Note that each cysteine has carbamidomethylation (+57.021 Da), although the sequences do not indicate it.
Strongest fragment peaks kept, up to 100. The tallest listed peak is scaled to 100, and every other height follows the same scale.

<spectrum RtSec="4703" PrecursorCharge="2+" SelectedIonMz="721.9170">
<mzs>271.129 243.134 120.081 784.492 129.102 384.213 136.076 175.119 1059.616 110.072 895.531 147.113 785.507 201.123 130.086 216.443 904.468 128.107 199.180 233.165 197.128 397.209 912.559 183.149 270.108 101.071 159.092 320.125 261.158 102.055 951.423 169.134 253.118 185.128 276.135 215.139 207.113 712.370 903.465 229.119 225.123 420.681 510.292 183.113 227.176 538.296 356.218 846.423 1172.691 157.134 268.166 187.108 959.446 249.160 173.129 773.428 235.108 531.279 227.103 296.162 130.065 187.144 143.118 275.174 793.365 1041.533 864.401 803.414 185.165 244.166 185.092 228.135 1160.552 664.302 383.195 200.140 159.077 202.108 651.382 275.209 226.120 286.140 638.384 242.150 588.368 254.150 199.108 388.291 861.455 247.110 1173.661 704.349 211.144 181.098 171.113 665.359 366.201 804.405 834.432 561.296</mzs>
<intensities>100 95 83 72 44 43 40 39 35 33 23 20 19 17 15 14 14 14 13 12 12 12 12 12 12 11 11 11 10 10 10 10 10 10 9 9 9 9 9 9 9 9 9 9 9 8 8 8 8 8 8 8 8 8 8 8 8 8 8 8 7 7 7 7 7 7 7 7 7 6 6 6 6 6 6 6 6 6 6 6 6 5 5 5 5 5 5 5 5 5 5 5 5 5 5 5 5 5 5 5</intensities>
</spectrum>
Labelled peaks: y(1) 147.11, y(2) 275.21, y(3) 388.29, y(5) 588.37, y(7) 784.49, y(8) 912.56, y(9) 1059.62, y(10) 1172.69, b(2) 271.13, b(3) 384.21, b(4) 531.28, y(1)-18 129.10, y(1)-17 130.09, y(8)-17 895.53, b(2)-18 253.12, b(3)-18 366.20, a(2) 243.13, a(3) 356.22, VA-28 internal 143.12, PV-28 internal 169.13, VA internal 171.11, PV internal 197.13, LL-28 internal 199.18, QP internal 226.12, LL internal 227.18, LF-28 internal 233.17, LF internal 261.16, PVA internal 268.17, FQ internal 276.14, PVAE internal 397.21, PVAEL internal 510.29, PVAELK internal 638.38, imm Q 101.07, imm E 102.06, imm F 120.08
Shortlist:
1. [Acetyl]-DLLFQPVAELKK: 55%
2. another sequence or form: 45%
Observed mass: 1441.819 Da

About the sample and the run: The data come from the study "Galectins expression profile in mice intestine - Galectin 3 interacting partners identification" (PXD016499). Sampled organism(s): Mus musculus. Conditions of this sample: strain: C57BL/6; material: jejunum enterocytes. The digest was prepared with trypsin. Precursors were fragmented using HCD.